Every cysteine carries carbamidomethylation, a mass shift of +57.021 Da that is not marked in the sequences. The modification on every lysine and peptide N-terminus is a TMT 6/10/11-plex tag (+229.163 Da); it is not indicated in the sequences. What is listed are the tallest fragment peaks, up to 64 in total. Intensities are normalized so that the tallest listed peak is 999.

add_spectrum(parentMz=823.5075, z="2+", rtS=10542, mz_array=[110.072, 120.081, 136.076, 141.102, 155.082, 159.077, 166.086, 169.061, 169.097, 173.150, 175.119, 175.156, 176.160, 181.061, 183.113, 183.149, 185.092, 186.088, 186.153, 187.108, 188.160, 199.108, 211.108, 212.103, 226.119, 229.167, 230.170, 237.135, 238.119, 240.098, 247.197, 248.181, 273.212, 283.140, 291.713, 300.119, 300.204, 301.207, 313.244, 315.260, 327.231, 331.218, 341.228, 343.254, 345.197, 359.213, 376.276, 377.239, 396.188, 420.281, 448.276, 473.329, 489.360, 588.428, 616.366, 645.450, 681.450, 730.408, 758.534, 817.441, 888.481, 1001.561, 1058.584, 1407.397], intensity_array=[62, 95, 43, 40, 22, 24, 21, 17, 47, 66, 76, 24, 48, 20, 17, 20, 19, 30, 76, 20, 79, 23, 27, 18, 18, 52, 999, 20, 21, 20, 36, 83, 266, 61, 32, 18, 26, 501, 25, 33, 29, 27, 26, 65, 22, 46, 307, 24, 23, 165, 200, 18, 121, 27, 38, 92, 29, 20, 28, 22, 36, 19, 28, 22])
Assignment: AFPANSALGVLK
Confidence: 99%
Next best: -
Theoretical neutral mass: 1644.9969 Da | Error: +2.2 ppm | Neutral mass: 1645.000 Da
Labelled peaks: imm. F = 120.081, internal-PA-CO = 141.102, internal-SA = 159.077, internal-PA = 169.097, internal-AN = 186.088, cleaved tag = 230.170, a1 = 273.212, internal-PAN = 283.140, b1 = 301.207, y1 = 376.276, a2 = 420.281, b2 = 448.276, y2 = 489.360, y3 = 588.428, b4 = 616.366, y4 = 645.450, b5 = 730.408, y5 = 758.534, b6 = 817.441, b7 = 888.481, b8 = 1001.561, b9 = 1058.584

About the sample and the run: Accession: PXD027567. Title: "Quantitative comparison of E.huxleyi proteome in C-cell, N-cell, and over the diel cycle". Species sampled: Emiliania huxleyi. Cells sonicated in SDS buffer, FASP/on-filter tryptic digest, TMT labelling, C18 desalting; nanoLC (EASY-nLC 1000, C18, 4 h gradient) on Q Exactive HF. Digestion enzyme: trypsin. Which instrument and fragmentation? Q Exactive HF and HCD.